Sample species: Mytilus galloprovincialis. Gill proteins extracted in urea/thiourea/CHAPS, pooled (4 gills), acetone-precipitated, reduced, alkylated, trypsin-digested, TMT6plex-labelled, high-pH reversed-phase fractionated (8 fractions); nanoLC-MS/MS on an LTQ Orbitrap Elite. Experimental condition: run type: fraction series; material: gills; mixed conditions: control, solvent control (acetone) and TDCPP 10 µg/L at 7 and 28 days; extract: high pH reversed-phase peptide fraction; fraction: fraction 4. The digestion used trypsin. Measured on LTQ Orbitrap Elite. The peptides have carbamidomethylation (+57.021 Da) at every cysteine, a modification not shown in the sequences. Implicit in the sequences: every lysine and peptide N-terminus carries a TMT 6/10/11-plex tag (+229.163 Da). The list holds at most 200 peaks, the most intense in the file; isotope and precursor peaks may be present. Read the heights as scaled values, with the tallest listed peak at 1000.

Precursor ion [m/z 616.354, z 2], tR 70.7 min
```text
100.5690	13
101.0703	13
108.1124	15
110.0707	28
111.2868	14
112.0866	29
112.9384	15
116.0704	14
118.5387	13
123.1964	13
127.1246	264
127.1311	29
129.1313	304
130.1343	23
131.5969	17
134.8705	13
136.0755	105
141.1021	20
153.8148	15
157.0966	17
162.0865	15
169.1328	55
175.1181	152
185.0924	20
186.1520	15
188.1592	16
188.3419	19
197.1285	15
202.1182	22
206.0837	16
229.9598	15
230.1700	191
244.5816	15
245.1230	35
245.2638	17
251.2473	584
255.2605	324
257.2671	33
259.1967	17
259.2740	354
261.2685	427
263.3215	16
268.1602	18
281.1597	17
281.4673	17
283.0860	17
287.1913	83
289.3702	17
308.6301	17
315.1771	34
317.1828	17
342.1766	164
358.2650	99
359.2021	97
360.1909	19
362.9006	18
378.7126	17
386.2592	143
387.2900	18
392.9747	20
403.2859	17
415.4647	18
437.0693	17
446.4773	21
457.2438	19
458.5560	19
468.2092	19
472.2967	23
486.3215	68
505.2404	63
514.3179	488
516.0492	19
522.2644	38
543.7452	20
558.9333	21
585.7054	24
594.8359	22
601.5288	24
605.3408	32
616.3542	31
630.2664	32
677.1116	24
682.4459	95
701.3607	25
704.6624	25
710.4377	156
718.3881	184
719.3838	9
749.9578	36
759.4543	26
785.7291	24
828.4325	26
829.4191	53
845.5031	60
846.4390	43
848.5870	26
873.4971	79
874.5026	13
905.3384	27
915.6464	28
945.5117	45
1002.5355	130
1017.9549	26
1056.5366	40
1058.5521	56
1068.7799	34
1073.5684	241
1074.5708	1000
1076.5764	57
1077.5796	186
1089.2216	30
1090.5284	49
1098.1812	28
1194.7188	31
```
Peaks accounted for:
175.1181 y1 +R
359.2021 y3 +PS
522.2644 y4 +Y
718.3881 y6 +PV
846.4390 y7 +Q
945.5117 y8 +V
287.1913 b1 +G
386.2592 b2 +V
514.3179 b3 +Q
710.4377 b5 +PV
873.4971 b6 +Y
245.1230 y2-NH3
342.1766 y3-NH3
505.2404 y4-NH3
701.3607 y6-NH3
828.4325 y7-H2O
829.4191 y7-NH3
259.1967 a1
358.2650 a2
486.3215 a3
682.4459 a5
845.5031 a6
616.3542 prec²⁺
360.1909 internal PVY
457.2438 internal PVYP
101.0703 Imm-Q
112.0866 Imm-R-NH3
136.0755 Imm-Y
230.1700 intact tag
127.1246 reporter ion
127.1311 reporter ion
129.1313 reporter ion
130.1343 reporter ion
874.5026 b6 13C
Leading candidate: GVQPVYPSR (confidence 0.99)
Molecular formula: C53[13C]4H91N14[15N]O15 | Monoisotopic mass: 1230.6924 Da | Backbone bonds with an ion: 6 of 8 | Protein: Uncharacterized protein (MGAL_10B087800, A0A8B6HRU8) | Location: 2648-2656 | Species: Mytilus galloprovincialis | Order not fixed by the main ion series: P4-V5, P7-S8